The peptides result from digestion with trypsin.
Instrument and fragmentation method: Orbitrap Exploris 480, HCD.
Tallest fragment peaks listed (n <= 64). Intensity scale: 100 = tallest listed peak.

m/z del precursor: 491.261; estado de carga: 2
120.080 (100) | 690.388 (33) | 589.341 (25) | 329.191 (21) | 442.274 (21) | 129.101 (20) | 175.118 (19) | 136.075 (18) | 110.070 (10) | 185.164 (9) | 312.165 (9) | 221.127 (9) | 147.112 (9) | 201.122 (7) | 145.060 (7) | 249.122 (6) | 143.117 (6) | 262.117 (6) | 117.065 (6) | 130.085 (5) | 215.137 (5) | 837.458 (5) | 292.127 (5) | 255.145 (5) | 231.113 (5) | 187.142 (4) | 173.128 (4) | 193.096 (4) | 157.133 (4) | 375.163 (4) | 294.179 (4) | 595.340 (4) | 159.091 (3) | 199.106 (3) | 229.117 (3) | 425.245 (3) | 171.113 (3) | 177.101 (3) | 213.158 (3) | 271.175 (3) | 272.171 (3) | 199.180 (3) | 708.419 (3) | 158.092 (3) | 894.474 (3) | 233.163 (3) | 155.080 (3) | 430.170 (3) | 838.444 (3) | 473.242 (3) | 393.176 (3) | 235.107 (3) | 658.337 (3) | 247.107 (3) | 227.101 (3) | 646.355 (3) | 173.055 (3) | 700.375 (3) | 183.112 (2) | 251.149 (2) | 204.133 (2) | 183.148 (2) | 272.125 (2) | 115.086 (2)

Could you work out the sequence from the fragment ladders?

With m/z 491.261 and charge 2+, the precursor has a neutral mass of 980.507 Da.

Here is the y series, read from the C-terminus and starting from water plus a proton (19.018):
y1 175.118: +156.100 = R
y2 272.171: +97.053 = P
y3 329.191: +57.020 = G
y4 442.274: +113.083 = L/I
y5 589.341: +147.067 = F
y6 690.388: +101.047 = T
y7 837.458: +147.070 = F
y8 894.474: +57.016 = G
What is left from the last y ion to MH+: 87.04 = S

b ions read from the N-terminal end; the starting point is a proton (1.007):
b2 145.060: +144.053 = possibly G + S
b3 292.127: +147.067 = F
b4 393.176: +101.049 = T

Match = SGFTFIGPR, mass (calc.) = 980.508 Da. The masses do not tell L from I, so that choice is not read from the ladders.

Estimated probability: 99%
Peak identities: y1 (175.118) | y2 (272.171) | y3 (329.191) | y4 (442.274) | y5 (589.341) | y6 (690.388) | y7 (837.458) | y8 (894.474) | b2 (145.060) | b3 (292.127) | b4 (393.176) | y1-NH3 (158.092) | y2-NH3 (255.145) | y3-NH3 (312.165) | y4-NH3 (425.245) | b4-H2O (375.163) | a2 (117.065) | int(IG-CO) (143.117) | int(GP) (155.080) | int(IG) (171.113) | int(FT-CO) (221.127) | int(FT-H2O) (231.113) | int(FT) (249.122) | immonium F (120.080)